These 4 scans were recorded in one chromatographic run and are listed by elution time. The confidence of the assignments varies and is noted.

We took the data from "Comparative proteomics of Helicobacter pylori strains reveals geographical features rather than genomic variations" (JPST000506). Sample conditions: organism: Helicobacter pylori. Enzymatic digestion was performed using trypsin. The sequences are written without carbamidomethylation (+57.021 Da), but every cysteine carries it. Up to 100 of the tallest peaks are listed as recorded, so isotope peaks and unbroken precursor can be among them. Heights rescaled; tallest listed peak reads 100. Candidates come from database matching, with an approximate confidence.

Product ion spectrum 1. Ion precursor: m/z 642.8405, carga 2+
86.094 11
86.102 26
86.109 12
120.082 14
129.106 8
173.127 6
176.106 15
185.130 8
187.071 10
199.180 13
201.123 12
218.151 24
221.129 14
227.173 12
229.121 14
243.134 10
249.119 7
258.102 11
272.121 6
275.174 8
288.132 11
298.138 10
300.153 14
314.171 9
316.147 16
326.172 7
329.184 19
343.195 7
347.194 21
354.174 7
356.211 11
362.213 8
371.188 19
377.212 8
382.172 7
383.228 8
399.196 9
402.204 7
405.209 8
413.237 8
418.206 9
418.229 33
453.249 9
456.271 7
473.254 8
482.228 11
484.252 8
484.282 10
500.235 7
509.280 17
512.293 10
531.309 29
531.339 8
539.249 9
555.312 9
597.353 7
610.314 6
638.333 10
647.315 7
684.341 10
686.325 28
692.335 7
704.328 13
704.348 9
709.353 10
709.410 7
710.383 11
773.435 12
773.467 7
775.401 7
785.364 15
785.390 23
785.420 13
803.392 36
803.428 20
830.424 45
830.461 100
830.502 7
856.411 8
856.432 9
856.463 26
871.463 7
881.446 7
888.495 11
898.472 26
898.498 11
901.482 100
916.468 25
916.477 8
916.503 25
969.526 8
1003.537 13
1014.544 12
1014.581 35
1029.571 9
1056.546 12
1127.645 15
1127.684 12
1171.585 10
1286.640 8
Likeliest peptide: LDSLFSLFSAGK
Probability correct: 80%
Other contenders: IDSLFSLFSAGK (prob. 10%)
I/L variants: identical fragment masses.
Observed mass: 1283.666 Da
Fragment annotation for the leading candidate: 275.17 (y3), 362.21 (y4), 509.28 (y5), 856.46 (y8), 969.53 (y9), 1171.59 (y11), 229.12 (b2), 316.15 (b3), 298.14 (b3-H2O), 201.12 (a2), 86.09 (imm. L/I), 120.08 (imm. F)

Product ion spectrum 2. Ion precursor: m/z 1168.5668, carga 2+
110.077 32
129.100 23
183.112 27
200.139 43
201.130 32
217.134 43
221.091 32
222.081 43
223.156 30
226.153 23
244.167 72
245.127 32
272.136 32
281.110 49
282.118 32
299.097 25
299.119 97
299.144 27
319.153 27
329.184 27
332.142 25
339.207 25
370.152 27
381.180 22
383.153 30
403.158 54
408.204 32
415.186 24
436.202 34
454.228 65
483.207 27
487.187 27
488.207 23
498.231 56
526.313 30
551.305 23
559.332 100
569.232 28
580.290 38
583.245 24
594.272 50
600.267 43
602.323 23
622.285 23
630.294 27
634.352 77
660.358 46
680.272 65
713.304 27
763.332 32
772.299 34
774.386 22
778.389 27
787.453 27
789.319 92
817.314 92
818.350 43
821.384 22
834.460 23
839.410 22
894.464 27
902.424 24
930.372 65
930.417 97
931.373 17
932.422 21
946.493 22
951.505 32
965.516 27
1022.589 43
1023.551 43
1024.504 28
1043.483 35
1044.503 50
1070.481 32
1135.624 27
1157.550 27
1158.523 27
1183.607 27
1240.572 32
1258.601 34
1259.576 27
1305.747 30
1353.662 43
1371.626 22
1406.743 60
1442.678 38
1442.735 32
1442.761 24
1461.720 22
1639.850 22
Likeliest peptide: [Gln->pyro-Glu]-QYGANYHLLNTIAAYTPFAPK
Probability correct: 90%
Observed mass: 2335.119 Da
Order not fixed by the main ion series: Q1-A4, N5-Y6, A14-T16, P17-A19, P20-K21
Fragment annotation: 244.17 (y2), 559.33 (y5), 894.46 (y8), 965.52 (y9), 1406.74 (y13), 403.16 (b4), 680.27 (b6), 817.31 (b7), 930.42 (b8), 1043.48 (b9), 1157.55 (b10), 1258.60 (b11), 1442.68 (b13), 1240.57 (b11-H2O), 1353.66 (b12-H2O), 902.42 (a8), 329.18 (int(LNT))

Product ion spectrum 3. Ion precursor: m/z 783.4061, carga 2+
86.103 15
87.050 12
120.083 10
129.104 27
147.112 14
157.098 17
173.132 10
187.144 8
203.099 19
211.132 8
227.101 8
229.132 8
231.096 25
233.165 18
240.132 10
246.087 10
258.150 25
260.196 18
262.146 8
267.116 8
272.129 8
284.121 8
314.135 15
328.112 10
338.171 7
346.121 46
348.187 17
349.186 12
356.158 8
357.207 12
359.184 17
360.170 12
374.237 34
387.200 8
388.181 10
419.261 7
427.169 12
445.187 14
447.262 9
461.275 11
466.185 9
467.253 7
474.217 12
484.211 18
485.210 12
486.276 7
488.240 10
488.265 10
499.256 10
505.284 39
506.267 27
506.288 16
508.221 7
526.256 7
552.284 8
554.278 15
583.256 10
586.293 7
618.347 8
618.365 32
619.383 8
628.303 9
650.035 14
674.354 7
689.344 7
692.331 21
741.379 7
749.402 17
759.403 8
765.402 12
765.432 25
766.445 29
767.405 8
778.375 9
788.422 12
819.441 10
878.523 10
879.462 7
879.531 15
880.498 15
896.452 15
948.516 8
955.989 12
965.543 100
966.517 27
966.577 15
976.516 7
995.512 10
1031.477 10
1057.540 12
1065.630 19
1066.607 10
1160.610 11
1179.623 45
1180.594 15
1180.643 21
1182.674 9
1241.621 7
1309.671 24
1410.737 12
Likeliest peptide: GVTEDVSLFIMNLK
Probability correct: 99%
Observed mass: 1564.798 Da
Order not fixed by the main ion series: G1-V2, D5-V6
Fragment annotation: 147.11 (y1), 260.20 (y2), 374.24 (y3), 505.28 (y4), 618.37 (y5), 765.43 (y6), 878.52 (y7), 965.54 (y8), 1179.62 (y10), 157.10 (b2), 258.15 (b3), 357.21 (y3-NH3), 948.52 (y8-NH3), 240.13 (b3-H2O), 484.21 (b5-H2O), 129.10 (a2), 328.11 (int(TED-H2O)), 346.12 (int(TED)), 447.26 (int(VSLF)), 461.28 (int(SLFI)), 120.08 (imm. F), 485.21 (b5-H2O isotope), 506.29 (y4 isotope)

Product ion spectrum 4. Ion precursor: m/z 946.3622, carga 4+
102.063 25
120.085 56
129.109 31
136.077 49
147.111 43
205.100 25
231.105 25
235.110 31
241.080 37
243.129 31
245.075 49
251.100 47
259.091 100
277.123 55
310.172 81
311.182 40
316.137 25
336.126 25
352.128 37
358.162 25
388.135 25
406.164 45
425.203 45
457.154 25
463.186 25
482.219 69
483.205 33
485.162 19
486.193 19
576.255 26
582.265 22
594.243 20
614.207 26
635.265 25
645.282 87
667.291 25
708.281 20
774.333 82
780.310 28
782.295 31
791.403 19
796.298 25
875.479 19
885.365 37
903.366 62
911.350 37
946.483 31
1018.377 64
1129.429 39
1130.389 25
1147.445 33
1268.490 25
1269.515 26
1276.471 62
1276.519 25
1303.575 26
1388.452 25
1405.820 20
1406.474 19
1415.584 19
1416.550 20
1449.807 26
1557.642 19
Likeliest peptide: MKDYEDELEDFEEEELEGFEEEDEEYGDYK
Probability correct: 90%
Observed mass: 3781.420 Da
Order not fixed by the main ion series: M1-D6, L8-D10, E12-E20
Fragment annotation: 147.11 (y1), 310.17 (y2), 425.20 (y3), 482.22 (y4), 645.28 (y5), 774.33 (y6), 903.37 (y7), 1018.38 (y8), 1147.45 (y9), 1276.47 (y10), 782.30 (b6), 911.35 (b7), 1268.49 (b10), 708.28 (b11++), 885.37 (y7-H2O), 1129.43 (y9-H2O), 1130.39 (y9-NH3), 796.30 (y13-H2O++), 388.14 (int(EEE)), 136.08 (imm. Y)